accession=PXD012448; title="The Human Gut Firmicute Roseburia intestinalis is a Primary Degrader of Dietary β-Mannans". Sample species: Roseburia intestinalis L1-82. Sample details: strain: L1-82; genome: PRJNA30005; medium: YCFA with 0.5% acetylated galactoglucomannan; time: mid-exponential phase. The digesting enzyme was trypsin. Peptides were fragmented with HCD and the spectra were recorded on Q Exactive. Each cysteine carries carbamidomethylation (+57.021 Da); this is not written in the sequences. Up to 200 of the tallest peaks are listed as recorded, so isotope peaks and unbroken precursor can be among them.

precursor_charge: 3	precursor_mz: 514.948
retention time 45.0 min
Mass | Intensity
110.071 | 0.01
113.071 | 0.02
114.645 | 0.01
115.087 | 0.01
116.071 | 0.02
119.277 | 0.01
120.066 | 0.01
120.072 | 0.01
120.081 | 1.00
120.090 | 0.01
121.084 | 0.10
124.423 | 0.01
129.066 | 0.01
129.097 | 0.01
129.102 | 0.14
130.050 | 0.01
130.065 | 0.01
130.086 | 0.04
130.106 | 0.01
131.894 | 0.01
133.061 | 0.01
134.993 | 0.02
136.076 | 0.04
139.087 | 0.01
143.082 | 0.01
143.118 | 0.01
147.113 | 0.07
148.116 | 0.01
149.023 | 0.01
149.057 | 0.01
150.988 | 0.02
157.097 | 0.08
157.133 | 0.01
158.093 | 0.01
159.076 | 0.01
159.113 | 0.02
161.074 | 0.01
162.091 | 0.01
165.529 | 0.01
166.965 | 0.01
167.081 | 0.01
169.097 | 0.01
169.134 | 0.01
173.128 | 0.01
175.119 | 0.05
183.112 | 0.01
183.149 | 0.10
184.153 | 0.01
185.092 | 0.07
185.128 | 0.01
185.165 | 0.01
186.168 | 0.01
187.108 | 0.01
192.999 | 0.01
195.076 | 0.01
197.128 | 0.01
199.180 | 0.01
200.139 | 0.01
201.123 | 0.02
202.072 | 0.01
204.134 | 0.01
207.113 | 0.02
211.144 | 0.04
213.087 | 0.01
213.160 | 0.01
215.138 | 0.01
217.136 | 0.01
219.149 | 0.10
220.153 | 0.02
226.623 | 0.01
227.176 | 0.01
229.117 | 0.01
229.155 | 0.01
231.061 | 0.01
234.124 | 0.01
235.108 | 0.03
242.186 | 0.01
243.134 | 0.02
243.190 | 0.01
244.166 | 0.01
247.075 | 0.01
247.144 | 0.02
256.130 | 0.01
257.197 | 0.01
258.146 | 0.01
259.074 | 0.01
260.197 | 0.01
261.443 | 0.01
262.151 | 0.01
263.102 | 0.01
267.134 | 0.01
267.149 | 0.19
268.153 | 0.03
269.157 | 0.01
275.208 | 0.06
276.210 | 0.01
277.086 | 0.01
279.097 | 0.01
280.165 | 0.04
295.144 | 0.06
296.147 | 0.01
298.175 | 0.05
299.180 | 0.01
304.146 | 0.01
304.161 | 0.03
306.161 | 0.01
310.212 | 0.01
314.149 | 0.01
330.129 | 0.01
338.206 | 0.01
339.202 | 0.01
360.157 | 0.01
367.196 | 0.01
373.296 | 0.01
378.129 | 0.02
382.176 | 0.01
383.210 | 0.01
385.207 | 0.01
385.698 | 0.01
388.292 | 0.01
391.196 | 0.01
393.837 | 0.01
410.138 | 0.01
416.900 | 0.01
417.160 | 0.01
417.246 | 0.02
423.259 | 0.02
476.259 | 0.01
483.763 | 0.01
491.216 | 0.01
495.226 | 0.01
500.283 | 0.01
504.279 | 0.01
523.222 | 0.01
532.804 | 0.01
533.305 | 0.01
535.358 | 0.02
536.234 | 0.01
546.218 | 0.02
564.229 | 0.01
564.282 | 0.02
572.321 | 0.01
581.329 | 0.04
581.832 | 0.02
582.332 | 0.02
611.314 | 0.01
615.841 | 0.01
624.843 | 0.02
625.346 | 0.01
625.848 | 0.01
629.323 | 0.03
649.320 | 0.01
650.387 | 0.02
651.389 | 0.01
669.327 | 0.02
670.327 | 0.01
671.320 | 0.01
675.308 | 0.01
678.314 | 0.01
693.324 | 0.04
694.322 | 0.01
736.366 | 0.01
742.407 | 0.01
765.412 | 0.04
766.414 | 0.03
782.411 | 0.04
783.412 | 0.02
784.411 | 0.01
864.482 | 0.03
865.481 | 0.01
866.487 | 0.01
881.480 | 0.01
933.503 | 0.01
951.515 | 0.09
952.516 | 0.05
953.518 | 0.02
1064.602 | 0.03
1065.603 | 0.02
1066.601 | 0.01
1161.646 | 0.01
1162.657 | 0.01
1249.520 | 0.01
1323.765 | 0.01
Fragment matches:
120.081  immonium F
267.149  a2
129.102  y1-H2O
183.149  int PL-CO
121.084  immonium F 13C
951.515  y8
157.097  int SP-CO
147.113  y1
185.092  int SP
275.208  y2
295.144  b2
952.516  y8 13C
298.175  int SPL
581.329  y10++
280.165  int SPL-H2O
765.412  y6
211.144  int PL
130.086  y1-NH3
1064.602  y9
235.108  int FS
268.153  a2 13C
864.482  y7
766.414  y6 13C
207.113  int FS-CO
535.358  y4
581.832  y10++ 13C
378.129  int DDF
1065.603  y9 13C
201.123  int LS
650.387  y5
624.843  y11++
953.518  y8 13C2
159.113  int SV-CO
582.332  y10++ 13C2
388.292  y3
242.186  int IK
625.346  y11++ 13C
187.108  int SV
865.481  y7 13C
417.160  int SVDD
296.147  b2 13C
184.153  int PL-CO 13C
263.102  int DF
491.216  int DDFI
382.176  b3
167.081  int SP-H2O
615.841  y11-H2O++
504.279  int DFIK
330.129  int VDD
276.210  y2 13C
385.207  int SPLS
532.804  y9++
183.112  int LS-H2O
173.128  int LS-CO
257.197  y2-H2O
231.061  int DD
651.389  y5 13C
169.097  int SV-H2O
1066.601  y9 13C2
625.848  y11++ 13C2
299.180  int SPL 13C
1161.646  y10
416.900  y11+++
572.321  y10-H2O++
866.487  y7 13C2
933.503  y8-H2O
383.210  y6++
533.305  y9++ 13C
243.190  int IK 13C
476.259  y8++
269.157  a2 13C2
148.116  y1 13C
Leading candidate: FFSPLSVDDFIKK (confident, 99%)
Mods: none | Molecular formula: C75H111N15O20 | Share of listed intensity explained: 73% | Bonds covered: 11 of 12 | Protein match: Histidinol dehydrogenase (hisD, C7G7R8) | Location: 378-390 | Precursor neutral mass: 1541.822 Da | Residues whose order the peaks leave open: none
Another precursor seems to contribute: FVIMDYLK (2+), giving b2 247.144, y2 260.197, y3 423.259, y5 669.327, y6 782.411, y7 881.480